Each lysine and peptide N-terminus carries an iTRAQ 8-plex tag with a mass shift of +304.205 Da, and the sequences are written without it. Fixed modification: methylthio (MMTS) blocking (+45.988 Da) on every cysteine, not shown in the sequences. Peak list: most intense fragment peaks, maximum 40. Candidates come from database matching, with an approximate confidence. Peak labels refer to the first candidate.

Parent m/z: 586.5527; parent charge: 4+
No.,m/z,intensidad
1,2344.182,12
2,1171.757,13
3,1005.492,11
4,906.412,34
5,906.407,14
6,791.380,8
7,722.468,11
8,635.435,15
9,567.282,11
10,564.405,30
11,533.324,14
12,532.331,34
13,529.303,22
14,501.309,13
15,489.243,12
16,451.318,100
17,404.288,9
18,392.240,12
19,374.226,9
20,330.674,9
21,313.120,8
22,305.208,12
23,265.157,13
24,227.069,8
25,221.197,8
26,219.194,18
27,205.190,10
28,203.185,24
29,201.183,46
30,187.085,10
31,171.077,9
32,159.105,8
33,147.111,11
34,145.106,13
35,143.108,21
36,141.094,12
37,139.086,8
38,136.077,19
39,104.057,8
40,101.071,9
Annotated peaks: 451.318: y(1) +K | 564.405: y(2) +I | 635.435: y(3) +A | 722.468: y(4) +S | 392.240: b(1) +S | 529.303: b(2) +H | 265.157: b(2) 2+ | 330.674: b(3) 2+ +M | 791.380: b(4) +M | 906.412: b(5) +D | 1005.492: b(6) +V | 567.282: b(7) 2+ +Q | 501.309: a(2) | 101.071: immonium Q
Sequence: SHMMDVQGSTQDSAIK
Confidence: very strong
Modified residues: only the fixed ones
Calculated monoisotopic mass: 2342.1820 Da
Backbone bonds with an ion: 11 of 15
From protein: Protein disulfide-isomerase A4 (PDIA4, P13667)
Protein positions: 371-386

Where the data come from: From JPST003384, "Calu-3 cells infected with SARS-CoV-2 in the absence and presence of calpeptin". Species sampled: Homo sapiens. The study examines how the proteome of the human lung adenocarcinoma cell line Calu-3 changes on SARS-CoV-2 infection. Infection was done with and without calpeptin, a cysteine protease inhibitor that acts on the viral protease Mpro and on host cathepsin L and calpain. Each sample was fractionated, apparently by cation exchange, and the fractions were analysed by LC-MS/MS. The peptides result from digestion with trypsin. The instrument was TripleTOF 5600.